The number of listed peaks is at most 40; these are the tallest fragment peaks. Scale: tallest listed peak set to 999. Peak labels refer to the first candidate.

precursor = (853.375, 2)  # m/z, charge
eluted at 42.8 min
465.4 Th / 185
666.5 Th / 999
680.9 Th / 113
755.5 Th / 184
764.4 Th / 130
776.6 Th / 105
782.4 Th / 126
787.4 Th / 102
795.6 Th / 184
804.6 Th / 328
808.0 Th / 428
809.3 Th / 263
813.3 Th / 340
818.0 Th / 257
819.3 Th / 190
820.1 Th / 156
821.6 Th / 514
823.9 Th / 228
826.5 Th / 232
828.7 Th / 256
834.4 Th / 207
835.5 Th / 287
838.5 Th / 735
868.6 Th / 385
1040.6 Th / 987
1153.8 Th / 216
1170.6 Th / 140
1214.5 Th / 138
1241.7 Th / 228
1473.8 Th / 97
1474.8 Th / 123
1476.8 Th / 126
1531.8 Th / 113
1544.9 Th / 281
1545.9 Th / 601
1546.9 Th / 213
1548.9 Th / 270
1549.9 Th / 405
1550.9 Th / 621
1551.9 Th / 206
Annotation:
666.5 → y5
1040.6 → b7
838.5 → y7
821.6 → y7-NH3
868.6 → b5
1241.7 → y11
1153.8 → b8
465.4 → b1
1170.6 → y10
764.4 → y6-NH3
1531.8 → b11
Peptide matches: {"(+304.21)-C(+57.02)AGC(+57.02)DGDLFC(+57.02)AR": 0.99}
Elemental formula: C62[13C]7H109N19[15N]2O23S3
Explained intensity: 40%
Cleavages seen: 6 of 11
Protein's organism: Homo sapiens
Neutral mass: 1704.735 Da
Order not shown by the fragments: G3-D5, G6-D7, F9-A11

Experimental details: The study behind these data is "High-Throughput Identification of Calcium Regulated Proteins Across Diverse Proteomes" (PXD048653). Sample source (organism): Homo sapiens. Sample details: strain: HEK293T; material: cell lysate, soluble fraction after heating; treatment: thermal gradient 42-62 °C (PISA). The digestion used trypsin. Acquisition: CID on Orbitrap Eclipse. Expect fragment mass errors of up to 0.5 m/z.